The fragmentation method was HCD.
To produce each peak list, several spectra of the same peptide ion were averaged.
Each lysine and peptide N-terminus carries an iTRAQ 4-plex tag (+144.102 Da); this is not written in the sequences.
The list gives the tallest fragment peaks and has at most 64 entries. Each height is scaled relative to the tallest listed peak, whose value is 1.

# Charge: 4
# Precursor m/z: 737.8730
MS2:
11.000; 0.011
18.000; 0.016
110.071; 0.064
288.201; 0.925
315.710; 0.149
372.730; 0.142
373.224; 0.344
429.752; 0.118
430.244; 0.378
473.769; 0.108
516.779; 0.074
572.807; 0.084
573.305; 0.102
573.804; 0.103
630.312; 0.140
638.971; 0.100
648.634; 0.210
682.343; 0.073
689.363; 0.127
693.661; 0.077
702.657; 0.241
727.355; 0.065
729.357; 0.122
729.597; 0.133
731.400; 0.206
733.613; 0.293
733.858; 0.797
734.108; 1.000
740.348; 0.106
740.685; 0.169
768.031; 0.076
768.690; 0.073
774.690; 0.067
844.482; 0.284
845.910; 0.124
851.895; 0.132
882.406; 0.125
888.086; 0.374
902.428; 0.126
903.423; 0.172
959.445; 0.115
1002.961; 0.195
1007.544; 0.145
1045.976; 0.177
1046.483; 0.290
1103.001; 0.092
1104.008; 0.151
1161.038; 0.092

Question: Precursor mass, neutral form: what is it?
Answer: 2947.463 Da, calculated as (m/z − 1.00728) × 4.

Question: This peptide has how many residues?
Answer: Residues: 23.

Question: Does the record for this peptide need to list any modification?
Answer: None to report.

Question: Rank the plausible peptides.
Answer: KNVNNSSNTNNVDDHYITVQDIR [very high, 99%]

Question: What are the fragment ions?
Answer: imm(H) (110.071), y2 (288.201), b3(2+) (315.710), b4(2+) (372.730), b5(2+) (429.752), b7(2+) (516.779), y9(2+) (572.807), y9(2+) iso1 (573.305), b8(2+) (573.804), y10(2+) (630.312), b11-H2O(2+) (729.357), y6 (731.400), prec-NH3(4+) (733.613), prec-NH3(4+) iso1 (733.858), prec-NH3(4+) iso2 (734.108), y7 (844.482), y8 (1007.544), y18(2+) (1045.976), y18(2+) iso1 (1046.483), y19(2+) (1103.001)